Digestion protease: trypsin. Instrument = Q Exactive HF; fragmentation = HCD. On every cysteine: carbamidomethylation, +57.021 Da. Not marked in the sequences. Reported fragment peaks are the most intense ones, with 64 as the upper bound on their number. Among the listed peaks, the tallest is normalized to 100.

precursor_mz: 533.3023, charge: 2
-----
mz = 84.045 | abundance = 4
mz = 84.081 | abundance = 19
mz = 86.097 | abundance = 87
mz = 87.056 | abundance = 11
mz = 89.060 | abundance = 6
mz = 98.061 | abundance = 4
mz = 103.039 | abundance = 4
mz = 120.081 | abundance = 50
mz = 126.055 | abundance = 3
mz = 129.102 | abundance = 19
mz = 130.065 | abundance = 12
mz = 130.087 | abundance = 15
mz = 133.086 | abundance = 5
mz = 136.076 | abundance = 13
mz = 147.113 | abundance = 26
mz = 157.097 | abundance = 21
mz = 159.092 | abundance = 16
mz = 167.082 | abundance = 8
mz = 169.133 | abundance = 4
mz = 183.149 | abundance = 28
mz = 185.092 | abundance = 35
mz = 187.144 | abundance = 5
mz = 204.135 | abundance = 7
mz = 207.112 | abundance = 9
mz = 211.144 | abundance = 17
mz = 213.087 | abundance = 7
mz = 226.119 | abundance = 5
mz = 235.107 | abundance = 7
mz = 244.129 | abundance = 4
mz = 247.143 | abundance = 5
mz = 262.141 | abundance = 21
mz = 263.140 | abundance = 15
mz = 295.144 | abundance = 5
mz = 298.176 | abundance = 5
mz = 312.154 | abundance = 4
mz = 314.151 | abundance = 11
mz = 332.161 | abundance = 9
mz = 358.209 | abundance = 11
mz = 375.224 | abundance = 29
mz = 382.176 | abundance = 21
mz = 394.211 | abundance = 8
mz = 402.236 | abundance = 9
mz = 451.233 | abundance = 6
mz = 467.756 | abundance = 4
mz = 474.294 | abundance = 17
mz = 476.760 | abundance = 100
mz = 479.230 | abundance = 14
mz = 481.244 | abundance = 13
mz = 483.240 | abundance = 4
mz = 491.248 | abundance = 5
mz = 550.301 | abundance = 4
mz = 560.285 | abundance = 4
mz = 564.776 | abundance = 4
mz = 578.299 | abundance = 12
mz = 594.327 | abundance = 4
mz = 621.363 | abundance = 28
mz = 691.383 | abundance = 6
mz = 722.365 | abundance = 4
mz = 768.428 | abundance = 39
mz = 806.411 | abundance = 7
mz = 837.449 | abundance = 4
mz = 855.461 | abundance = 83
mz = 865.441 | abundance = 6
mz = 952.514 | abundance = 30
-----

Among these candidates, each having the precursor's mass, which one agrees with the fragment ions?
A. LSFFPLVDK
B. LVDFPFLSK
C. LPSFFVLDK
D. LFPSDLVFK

C (LPSFFVLDK).

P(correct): 0.99
Identified fragments:
mz,ion
476.760,y8(2+)
86.097,imm(L/I)
855.461,y7
120.081,imm(F)
768.428,y6
185.092,internal-PS
952.514,y8
375.224,y3
621.363,y5
183.149,a2
147.113,y1
157.097,internal-PS-CO
262.141,y2
382.176,internal-SFF
129.102,y1-H2O
84.081,imm(K-NH3)
474.294,y4
211.144,b2
130.087,y1-NH3
479.230,internal-PSFF
481.244,internal-SFFV
578.299,internal-PSFFV
314.151,internal-PSF-H2O
332.161,internal-PSF
207.112,internal-SF-CO
167.082,internal-PS-H2O
394.211,internal-FFV
235.107,internal-SF
691.383,b6
247.143,internal-FV
295.144,internal-FF
298.176,b3
467.756,y8-H2O(2+)
837.449,y7-H2O
244.129,y2-H2O